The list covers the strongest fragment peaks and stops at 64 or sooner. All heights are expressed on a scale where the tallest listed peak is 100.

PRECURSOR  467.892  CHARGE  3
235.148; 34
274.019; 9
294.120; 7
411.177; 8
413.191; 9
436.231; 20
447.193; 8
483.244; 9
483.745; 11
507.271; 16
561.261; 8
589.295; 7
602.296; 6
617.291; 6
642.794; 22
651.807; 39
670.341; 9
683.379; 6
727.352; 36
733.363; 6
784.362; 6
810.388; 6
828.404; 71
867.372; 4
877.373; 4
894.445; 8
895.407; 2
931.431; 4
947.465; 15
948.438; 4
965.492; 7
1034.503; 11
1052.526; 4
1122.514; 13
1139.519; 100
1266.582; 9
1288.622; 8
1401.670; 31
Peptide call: VYSSHTGYAGGFR [99%]
Elemental formula: C63H88N18O19; Calculated monoisotopic mass: 1400.6473 Da; Protein match: Large ribosomal subunit protein uL13m (mrpl13.S, Q5M780); Taxon: Xenopus laevis
Fragment assignments: 1139.519 y11; 828.404 y8; 651.807 y12^2; 727.352 y7; 235.148 a2; 1401.670 precursor; 642.794 y12-H2O^2; 436.231 y4; 507.271 y5; 947.465 y9-H2O; 1122.514 y11-NH3; 483.745 y9^2 13C; 1034.503 y10-H2O; 483.244 y9^2; 670.341 y6; 561.261 y11-H2O^2; 810.388 y8-H2O; 877.373 b8-H2O; 948.438 b9-H2O; 895.407 b8

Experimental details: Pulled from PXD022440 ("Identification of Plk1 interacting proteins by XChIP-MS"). The sample is from Xenopus laevis. Sample details: material: chromatin immunoprecipitate from sperm nuclei replicated in egg extract; extract: formaldehyde cross-linked chromatin immunoprecipitation, in-gel tryptic digest. The protease here was trypsin. Acquisition was done on TripleTOF 4600.